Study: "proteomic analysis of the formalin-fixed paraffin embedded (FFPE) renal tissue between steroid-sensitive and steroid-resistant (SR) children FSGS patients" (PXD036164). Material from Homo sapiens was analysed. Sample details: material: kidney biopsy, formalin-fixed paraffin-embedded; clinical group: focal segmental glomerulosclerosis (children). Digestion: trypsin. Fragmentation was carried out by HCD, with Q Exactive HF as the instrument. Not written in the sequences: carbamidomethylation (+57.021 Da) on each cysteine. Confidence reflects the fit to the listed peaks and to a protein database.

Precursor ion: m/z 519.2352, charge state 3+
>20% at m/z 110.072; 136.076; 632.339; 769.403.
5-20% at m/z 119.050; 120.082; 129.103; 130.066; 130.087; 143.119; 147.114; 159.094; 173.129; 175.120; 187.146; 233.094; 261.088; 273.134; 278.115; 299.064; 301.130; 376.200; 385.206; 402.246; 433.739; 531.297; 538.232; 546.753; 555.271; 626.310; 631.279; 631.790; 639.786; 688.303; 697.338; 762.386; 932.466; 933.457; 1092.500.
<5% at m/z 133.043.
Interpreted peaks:
- y1, 175.12
- y3, 402.25
- y4, 531.30
- y5, 632.34
- y6, 769.40
- y6(2+), 385.21
- y7, 932.47
- y8, 1092.50
- y8(2+), 546.75
- y9(2+), 639.79
- b2, 278.12
- y6-18(2+), 376.20
- y8-17(2+), 538.23
- y9-17(2+), 631.28
- y10-17(2+), 688.30
- b2-17, 261.09
- int NW, 301.13
- imm(H), 110.07
- imm(C(cam)), 133.04
- imm(Y), 136.08
- imm(W), 159.09
Possible identities:
* YNWCYHTEVQR [99%]
Backbone bonds with an ion: 8 of 10
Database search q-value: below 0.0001
Protein: Choline dehydrogenase, mitochondrial (CHDH, Q8NE62)
Organism: Homo sapiens
Observed mass: 1554.684 Da
Stretches of unproven order: Y1-N2, V9-Q10